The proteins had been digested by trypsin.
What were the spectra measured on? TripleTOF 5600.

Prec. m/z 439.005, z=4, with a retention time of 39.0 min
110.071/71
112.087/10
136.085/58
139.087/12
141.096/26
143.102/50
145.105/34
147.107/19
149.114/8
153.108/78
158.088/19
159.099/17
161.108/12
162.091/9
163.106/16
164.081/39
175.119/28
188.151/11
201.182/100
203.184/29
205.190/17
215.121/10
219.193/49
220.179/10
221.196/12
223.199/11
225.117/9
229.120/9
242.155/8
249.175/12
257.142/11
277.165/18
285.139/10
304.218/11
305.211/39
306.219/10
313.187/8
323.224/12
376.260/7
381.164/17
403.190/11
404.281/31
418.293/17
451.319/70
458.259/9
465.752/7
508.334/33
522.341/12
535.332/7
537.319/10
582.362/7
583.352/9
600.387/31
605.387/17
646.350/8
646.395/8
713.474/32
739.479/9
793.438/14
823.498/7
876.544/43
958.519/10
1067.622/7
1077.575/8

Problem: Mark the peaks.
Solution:
451.319  y1+ +K[+304.2054]
508.334  y2+ +G
605.387  y3+ +P
823.498  y5+ +FA
404.281  b1+ +[+304.2054]-V
646.395  b4+ +AGN
793.438  b5+ +F
465.752  b6++ +H
1077.575  b7+ +F
110.071  immonium H
305.211  whole tag

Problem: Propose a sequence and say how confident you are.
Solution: [+304.2054]-VAGNFHFAPGK[+304.2054], very high

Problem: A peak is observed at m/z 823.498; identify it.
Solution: m/z 823.498 = y5+; the last 5 residues (FAPGK), charge 1+.

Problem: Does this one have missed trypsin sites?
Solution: No.

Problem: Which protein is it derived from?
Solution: Endoplasmic reticulum-Golgi intermediate compartment protein 3 (ERGIC3, Q9Y282), residues 210 to 220.

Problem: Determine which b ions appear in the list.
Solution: b1, b4, b5, b6 and b7.